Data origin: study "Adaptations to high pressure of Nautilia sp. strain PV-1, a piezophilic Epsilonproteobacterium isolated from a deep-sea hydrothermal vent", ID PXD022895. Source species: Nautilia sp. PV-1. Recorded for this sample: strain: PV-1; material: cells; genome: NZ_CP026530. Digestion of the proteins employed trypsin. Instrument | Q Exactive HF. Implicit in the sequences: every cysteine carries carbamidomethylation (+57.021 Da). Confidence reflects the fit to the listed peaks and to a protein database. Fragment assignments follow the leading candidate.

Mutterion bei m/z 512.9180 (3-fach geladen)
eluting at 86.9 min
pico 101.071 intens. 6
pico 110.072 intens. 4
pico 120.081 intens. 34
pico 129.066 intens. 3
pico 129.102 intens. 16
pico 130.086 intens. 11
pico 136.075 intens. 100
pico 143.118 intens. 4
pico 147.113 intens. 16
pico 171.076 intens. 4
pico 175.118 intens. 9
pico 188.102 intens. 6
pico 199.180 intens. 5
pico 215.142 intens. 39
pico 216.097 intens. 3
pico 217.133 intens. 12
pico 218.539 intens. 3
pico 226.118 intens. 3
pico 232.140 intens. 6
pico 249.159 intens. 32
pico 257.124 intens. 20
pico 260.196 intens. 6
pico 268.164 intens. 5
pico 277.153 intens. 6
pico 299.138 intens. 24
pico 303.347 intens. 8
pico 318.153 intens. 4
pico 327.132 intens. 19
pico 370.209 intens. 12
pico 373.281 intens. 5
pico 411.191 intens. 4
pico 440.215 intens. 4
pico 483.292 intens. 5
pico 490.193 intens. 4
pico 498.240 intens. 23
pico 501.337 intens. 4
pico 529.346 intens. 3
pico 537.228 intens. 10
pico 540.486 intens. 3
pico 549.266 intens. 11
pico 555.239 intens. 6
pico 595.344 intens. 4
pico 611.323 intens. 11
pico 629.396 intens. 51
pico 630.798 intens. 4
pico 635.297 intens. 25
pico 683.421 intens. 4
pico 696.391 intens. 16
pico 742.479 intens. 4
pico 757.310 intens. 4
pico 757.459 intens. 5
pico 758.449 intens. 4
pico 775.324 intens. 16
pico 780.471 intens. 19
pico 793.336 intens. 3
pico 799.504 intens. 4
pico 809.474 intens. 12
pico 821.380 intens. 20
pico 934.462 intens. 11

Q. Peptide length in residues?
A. Peptide length = 11 residues.

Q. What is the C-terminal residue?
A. Arginine, symbol R.

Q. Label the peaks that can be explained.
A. 175.12 [y1 +R]; 232.14 [y2 +G]; 498.24 [y4 +HE]; 635.30 [y5 +H]; 318.15 [y5(2+)]; 821.38 [y6 +W]; 411.19 [y6(2+)]; 934.46 [y7 +L]; 549.27 [y8(2+) +Y]; 630.80 [y9(2+) +Y]; 277.15 [b2 +LY]; 440.22 [b3 +Y]; 249.16 [a2]; 490.19 [int(YYY)]; 110.07 [imm. H]; 136.08 [imm. Y]

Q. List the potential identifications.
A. LYYYLWHHEGR
Confidence: 0.99

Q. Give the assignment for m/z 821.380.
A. m/z 821.380 is identified as y6, representing the last 6 residues (WHHEGR), charge 1+.

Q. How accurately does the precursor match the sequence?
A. That is an error of +0.8 ppm, since the calculated m/z is 512.9176.

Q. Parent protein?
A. Cytochrome c-552/4 domain-containing protein (NAMH_1280, B9L5N5, Nautilia profundicola), residues 438 to 448.